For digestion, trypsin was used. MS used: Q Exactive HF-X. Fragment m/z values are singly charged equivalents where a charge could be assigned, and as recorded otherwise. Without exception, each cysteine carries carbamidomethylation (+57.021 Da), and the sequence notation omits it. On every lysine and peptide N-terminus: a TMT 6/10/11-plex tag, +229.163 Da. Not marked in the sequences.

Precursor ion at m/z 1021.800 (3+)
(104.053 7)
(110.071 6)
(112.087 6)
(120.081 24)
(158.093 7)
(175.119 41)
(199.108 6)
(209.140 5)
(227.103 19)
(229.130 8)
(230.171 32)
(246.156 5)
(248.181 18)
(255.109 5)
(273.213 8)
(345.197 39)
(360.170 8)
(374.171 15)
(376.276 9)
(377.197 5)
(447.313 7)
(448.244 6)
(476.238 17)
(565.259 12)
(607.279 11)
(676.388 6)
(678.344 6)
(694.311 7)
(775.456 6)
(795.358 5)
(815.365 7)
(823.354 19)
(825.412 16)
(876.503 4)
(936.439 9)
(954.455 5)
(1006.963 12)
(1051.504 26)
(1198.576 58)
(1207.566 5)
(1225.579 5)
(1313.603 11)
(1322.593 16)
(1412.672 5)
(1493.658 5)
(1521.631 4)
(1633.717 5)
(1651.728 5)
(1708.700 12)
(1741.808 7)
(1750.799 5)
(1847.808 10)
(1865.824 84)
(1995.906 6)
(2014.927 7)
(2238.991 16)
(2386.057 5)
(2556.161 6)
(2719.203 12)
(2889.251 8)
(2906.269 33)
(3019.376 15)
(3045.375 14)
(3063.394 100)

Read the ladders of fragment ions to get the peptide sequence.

The precursor has m/z 1021.800 and charge 3+, which gives a neutral mass of 3062.378 Da.

From a start of water plus a proton (19.018), the y ions read from the C-terminal end:
y1 175.119: +156.101 = R
y2 246.156: +71.037 = A
y3 377.197: +131.041 = M
y5 565.259: +188.062 = a gap consistent with G + M, or S + T
y6 678.344: +113.085 = L/I
y7 825.412: +147.068 = F
y8 954.455: +129.043 = E
y9 1051.504: +97.049 = P
y10 1198.576: +147.072 = F
y11 1313.603: +115.027 = D
y12 1412.672: +99.069 = V
y? 1741.808: +329.136 = a stretch of undetermined residues
y? 2719.203: +977.395 = a stretch of undetermined residues
MH+ minus the last y ion: 344.18 = D with the terminal +229.16

Here is the b series, read from the N-terminus and starting from a proton (1.007):
b1 345.197: +344.190 = D with the terminal +229.16
b2 476.238: +131.041 = M
b3 607.279: +131.041 = M
b4 694.311: +87.032 = S
b5 823.354: +129.043 = E
b6 936.439: +113.085 = L/I
b8 1207.566: +271.127 = a gap consistent with D + R
b9 1322.593: +115.027 = D
b11 1493.658: +171.065 = a gap consistent with G + N
b13 1651.728: +158.070 = a gap consistent with A + S, or G + T
b14 1750.799: +99.071 = V
b15 1865.824: +115.025 = D
b? 2238.991: +373.167 = a stretch of undetermined residues
b? 2386.057: +147.066 = F
b? 2556.161: +170.104 = a gap consistent with A + V, or G + L/I

Across the two ladders, b 2556.161 to the complement of y 565.259: 57.03 = G
Across the two ladders, b 2556.161 to the complement of y 377.197: 131.03 = M

From these steps alone: DMMSEL{271.127}D{171.065}{158.070}VDFPEFLGMMAR. L = Leu or Ile.

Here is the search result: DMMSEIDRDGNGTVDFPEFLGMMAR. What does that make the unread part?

271.127 = DR (calculated 271.128)
171.065 = GN (calculated 171.064)
158.070 = GT (calculated 158.069)
The whole peptide comes to 3062.381 Da, against 3062.378 measured.

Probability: 99%
Matched peaks: [(3063.39, "prec"), (1865.82, "b15"), (1198.58, "y10"), (175.12, "y1"), (345.20, "b1"), (230.17, "intact tag"), (1051.50, "y9"), (120.08, "Imm-F"), (823.35, "b5"), (227.10, "internal-PE"), (476.24, "b2"), (1322.59, "b9"), (2238.99, "b18"), (825.41, "y7"), (374.17, "internal-FPE"), (565.26, "y5"), (2719.20, "y24"), (607.28, "b3"), (1313.60, "y11"), (1847.81, "b15-18"), (936.44, "b6"), (229.13, "y2-17"), (360.17, "y3-17"), (1741.81, "y16"), (694.31, "b4"), (104.05, "Imm-M"), (158.09, "y1-17"), (448.24, "a2"), (678.34, "y6"), (199.11, "internal-PE-28"), (1995.91, "y18-17"), (2556.16, "b21"), (112.09, "Imm-R-17"), (2386.06, "b19"), (795.36, "a5"), (1651.73, "b13"), (1750.80, "b14"), (246.16, "y2"), (1412.67, "y12"), (1207.57, "b8"), (954.46, "y8"), (1633.72, "b13-18"), (377.20, "y3"), (1493.66, "b11")]